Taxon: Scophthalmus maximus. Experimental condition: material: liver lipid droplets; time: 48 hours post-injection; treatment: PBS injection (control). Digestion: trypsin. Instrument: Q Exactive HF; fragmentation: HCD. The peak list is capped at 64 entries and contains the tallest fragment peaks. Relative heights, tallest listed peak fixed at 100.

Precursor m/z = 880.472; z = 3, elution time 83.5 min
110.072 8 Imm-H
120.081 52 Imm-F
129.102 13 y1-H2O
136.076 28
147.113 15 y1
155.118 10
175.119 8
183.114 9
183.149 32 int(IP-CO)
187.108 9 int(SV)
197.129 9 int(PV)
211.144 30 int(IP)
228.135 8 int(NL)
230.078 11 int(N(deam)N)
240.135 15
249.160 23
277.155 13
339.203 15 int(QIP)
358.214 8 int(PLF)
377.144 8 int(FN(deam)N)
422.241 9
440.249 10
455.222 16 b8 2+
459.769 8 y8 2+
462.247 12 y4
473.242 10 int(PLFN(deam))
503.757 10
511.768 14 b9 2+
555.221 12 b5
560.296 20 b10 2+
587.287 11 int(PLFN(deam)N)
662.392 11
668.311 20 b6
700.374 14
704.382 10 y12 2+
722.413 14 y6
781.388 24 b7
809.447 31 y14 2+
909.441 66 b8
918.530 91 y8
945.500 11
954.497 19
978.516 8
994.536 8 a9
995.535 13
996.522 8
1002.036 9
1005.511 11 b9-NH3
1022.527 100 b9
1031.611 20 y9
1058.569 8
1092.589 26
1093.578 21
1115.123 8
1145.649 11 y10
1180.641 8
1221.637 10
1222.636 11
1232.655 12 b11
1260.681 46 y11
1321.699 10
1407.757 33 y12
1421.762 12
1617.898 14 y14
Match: NTDSHIIQIPLFN(deam)NLPVFLESVK (prob. 85%) or NTDSHIIQIPLFNN(deam)LPVFLESVK (prob. 10%)
Mods: deamidation on N13
Theoretical neutral mass: 2638.4007 Da
Explained intensity: 71%
Bond coverage: 14 of 22